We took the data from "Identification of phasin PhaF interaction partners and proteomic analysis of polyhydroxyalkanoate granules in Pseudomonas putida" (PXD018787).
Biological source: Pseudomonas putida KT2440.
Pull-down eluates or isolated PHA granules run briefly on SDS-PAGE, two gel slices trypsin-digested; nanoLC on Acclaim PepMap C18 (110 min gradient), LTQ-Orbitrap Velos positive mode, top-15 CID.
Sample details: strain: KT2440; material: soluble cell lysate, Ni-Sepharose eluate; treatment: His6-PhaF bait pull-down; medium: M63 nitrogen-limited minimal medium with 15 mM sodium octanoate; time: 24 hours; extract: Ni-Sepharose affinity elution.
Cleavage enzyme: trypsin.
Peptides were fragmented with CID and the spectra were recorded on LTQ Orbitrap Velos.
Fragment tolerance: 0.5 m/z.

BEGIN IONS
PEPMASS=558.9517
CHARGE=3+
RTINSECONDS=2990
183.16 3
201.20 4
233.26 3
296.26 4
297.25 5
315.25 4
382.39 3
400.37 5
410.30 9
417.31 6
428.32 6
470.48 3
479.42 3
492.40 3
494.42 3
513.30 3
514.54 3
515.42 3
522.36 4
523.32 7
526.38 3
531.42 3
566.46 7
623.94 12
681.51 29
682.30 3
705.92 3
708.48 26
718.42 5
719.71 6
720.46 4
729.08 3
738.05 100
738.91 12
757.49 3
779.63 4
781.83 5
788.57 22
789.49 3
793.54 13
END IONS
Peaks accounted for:
417.31,y3+
718.42,y6+
566.46,y10++
623.94,y11++
681.51,y12++
738.05,y13++
788.57,y14++
201.20,b2+
757.49,b7+
479.42,b9++
410.30,y11-H2O+++
183.16,b2-H2O+
296.26,b3-H2O+
Likeliest peptide: VTLDDGREAGLMLER
Est. probability: 99%
Modifications: none
Elemental formula: C69H119N21O25S
Calculated monoisotopic mass: 1673.8407 Da
Precursor mass error: -4.4 ppm
Share of listed intensity explained: 59%
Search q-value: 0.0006
Organism: Pseudomonas putida
Neutral mass: 1673.833 Da